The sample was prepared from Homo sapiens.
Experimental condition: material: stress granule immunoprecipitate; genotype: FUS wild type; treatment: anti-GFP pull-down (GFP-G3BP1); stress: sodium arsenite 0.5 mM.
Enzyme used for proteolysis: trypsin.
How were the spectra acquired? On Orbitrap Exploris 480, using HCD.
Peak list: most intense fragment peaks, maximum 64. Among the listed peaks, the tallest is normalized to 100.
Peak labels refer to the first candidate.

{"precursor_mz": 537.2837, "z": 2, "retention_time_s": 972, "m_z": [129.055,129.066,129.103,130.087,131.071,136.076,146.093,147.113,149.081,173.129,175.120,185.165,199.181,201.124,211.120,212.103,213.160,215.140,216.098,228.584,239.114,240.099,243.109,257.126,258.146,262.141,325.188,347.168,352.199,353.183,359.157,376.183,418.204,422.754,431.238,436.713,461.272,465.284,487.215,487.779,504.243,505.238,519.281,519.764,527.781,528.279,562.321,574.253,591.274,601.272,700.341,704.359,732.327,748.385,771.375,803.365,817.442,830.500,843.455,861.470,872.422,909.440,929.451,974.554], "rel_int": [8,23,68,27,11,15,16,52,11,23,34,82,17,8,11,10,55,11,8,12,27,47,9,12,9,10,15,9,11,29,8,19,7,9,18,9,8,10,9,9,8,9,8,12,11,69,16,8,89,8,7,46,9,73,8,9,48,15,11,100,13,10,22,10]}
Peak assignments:
y1 147.113
y2 262.141
y3 376.183
y4 504.243
y5 591.274
y6 704.359
y7 817.442
b2 257.126
y1-H2O 129.103
y1-NH3 130.087
y3-NH3 359.157
y4-NH3 487.215
y5-NH3 574.253
b2-H2O 239.114
b2-NH3 240.099
b3-H2O 352.199
b3-NH3 353.183
b4-H2O 465.284
b8-H2O 909.440
precursor-H2O²⁺ 528.279
Candidates:
1) QQLLSQNDK (confidence 99%)
PTMs: none
Elemental formula: C44H76N14O17
Cleavages seen: 7 of 8
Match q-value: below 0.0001
Protein: CDK5 regulatory subunit-associated protein 2 (CDK5RAP2, Q96SN8)
Organism: Homo sapiens
Measured neutral mass: 1072.553 Da
Residues whose order the peaks leave open: none